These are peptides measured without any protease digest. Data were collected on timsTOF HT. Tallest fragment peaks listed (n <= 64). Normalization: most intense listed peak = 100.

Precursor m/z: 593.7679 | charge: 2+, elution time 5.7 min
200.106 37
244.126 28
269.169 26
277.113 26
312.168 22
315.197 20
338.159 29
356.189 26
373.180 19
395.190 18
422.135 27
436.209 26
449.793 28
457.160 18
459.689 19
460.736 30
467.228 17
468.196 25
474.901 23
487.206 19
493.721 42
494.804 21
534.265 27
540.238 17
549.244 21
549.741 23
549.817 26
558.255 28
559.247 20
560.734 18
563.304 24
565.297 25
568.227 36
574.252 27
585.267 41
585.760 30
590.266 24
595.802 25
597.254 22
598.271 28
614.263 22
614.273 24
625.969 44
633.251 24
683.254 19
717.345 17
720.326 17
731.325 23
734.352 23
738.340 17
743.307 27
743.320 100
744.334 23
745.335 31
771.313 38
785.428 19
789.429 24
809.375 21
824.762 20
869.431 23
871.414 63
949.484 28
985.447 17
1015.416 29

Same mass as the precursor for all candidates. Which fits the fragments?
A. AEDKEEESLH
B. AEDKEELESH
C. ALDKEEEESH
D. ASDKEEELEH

Candidate A: AEDKEEESLH. A count of matched b and y ions gives 8 for A, 6 for B, 1 for C and 1 for D.

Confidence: confident, 99%
Marked peaks: 356.19 y3 | 614.27 y5 | 743.32 y6 | 871.41 y7 | 436.21 y7^2 | 493.72 y8^2 | 558.26 y9^2 | 459.69 b8^2 | 467.23 y4-H2O | 549.24 y9-H2O^2 | 549.74 y9-NH3^2